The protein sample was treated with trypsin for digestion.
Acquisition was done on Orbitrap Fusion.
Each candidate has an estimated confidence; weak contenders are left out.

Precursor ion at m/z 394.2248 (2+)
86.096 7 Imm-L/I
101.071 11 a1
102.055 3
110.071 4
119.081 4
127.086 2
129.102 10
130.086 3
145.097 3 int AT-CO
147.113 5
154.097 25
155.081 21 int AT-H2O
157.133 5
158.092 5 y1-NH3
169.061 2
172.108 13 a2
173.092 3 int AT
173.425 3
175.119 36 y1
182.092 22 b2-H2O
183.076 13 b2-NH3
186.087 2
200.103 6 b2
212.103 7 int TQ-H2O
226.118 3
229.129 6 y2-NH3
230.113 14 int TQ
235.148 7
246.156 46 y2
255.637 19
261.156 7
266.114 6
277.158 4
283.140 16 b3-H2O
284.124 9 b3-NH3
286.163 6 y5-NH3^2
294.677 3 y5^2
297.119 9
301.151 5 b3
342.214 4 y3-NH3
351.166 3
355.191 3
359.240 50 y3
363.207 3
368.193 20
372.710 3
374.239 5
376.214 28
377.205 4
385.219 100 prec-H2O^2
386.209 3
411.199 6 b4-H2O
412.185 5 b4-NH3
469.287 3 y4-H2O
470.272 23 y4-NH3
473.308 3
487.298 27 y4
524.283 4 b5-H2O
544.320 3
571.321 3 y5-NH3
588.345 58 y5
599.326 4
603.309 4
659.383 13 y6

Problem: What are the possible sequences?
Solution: QATQIAR (prob. 0.99)

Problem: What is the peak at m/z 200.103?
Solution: The ion b2 gives the peak at m/z 200.103; it corresponds to the first 2 residues (QA), charge 1+.

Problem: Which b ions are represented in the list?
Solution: b2 and b3.